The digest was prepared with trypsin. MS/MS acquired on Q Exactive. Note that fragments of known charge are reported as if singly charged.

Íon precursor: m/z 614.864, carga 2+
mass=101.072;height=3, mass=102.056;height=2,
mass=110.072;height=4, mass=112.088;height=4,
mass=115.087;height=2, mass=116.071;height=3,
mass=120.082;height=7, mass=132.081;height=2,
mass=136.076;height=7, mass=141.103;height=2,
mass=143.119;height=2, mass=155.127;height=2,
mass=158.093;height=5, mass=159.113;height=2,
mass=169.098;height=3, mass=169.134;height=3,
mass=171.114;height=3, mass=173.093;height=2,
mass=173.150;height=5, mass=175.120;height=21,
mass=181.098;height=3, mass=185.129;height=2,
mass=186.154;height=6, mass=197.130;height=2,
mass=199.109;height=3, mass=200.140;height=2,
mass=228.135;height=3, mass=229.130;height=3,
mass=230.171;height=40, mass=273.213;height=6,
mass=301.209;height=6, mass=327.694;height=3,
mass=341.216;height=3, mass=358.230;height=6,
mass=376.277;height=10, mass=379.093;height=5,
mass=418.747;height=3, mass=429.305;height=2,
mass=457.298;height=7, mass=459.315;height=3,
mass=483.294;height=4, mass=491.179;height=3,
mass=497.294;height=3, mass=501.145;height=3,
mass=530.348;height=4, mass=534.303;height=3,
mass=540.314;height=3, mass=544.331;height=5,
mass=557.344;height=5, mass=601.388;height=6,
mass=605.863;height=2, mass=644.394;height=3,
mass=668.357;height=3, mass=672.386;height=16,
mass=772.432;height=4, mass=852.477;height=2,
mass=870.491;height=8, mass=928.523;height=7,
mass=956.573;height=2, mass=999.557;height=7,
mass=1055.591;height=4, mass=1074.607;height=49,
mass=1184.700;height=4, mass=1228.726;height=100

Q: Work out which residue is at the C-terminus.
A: Arginine, R.

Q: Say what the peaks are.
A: {"1228.73": "parent", "230.17": "intact tag", "175.12": "y1", "672.39": "b5", "870.49": "b7", "928.52": "y9", "457.30": "b3", "358.23": "b2", "301.21": "b1", "273.21": "a1", "557.34": "y5", "544.33": "b4", "158.09": "y1-17", "772.43": "y7", "112.09": "Imm-R-17", "229.13": "y2-17", "644.39": "a5", "540.31": "y5-17", "101.07": "Imm-Q", "605.86": "parent-18^2", "429.31": "a3", "852.48": "b7-18"}

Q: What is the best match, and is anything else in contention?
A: (+229.16)-AGVSQPTIAR (prob. 0.99)

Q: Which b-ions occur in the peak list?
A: b1, b2, b3, b4, b5 and b7.